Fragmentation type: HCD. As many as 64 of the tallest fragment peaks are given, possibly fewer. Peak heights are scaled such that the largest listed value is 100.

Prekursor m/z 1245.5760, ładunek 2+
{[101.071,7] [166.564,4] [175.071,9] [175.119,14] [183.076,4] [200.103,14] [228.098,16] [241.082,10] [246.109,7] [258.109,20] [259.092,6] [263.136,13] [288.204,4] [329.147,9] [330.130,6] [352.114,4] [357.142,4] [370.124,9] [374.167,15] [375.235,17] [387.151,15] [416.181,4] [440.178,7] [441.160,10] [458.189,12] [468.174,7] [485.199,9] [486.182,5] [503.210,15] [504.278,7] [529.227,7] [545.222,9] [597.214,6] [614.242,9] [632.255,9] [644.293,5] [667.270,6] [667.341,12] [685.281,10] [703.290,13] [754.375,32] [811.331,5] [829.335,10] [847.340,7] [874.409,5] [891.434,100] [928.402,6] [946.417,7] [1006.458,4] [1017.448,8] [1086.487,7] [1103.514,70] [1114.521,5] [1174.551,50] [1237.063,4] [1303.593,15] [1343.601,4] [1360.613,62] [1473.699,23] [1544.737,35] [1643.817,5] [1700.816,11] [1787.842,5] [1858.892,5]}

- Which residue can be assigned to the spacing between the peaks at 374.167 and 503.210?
  The interval measures 129.043 and matches glutamate (E), residue mass 129.043.

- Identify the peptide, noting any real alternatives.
  SSAQEEASGVALGEAPDHSYESLR (high)

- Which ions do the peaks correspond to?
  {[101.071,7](immonium Q) [166.564,4](?) [175.071,9](b2+) [175.119,14](y1+) [183.076,4](?) [200.103,14](int. AQ) [228.098,16](b3-H2O+) [241.082,10](int. EE-H2O) [246.109,7](b3+) [258.109,20](int. QE) [259.092,6](int. EE) [263.136,13](?) [288.204,4](y2+) [329.147,9](int. AQE) [330.130,6](int. EEA) [352.114,4](?) [357.142,4](b4-NH3+) [370.124,9](?) [374.167,15](b4+) [375.235,17](y3+) [387.151,15](int. QEE) [416.181,4](int. SAQE) [440.178,7](?) [441.160,10](?) [458.189,12](int. AQEE) [468.174,7](?) [485.199,9](b5-H2O+) [486.182,5](b5-NH3+) [503.210,15](b5+) [504.278,7](y4+) [529.227,7](?) [545.222,9](?) [597.214,6](?) [614.242,9](b6-H2O+) [632.255,9](b6+) [644.293,5](?) [667.270,6](?) [667.341,12](y5+) [685.281,10](b7-H2O+) [703.290,13](b7+) [754.375,32](y6+) [811.331,5](?) [829.335,10](b9-H2O+) [847.340,7](b9+) [874.409,5](y7-NH3+) [891.434,100](y7+) [928.402,6](b10-H2O+) [946.417,7](b10+) [1006.458,4](y8+) [1017.448,8](b11+) [1086.487,7](y9-NH3+) [1103.514,70](y9+) [1114.521,5](?) [1174.551,50](y10+) [1237.063,4](p-NH3++) [1303.593,15](y11+) [1343.601,4](?) [1360.613,62](y12+) [1473.699,23](y13+) [1544.737,35](y14+) [1643.817,5](y15+) [1700.816,11](y16+) [1787.842,5](y17+) [1858.892,5](y18+)}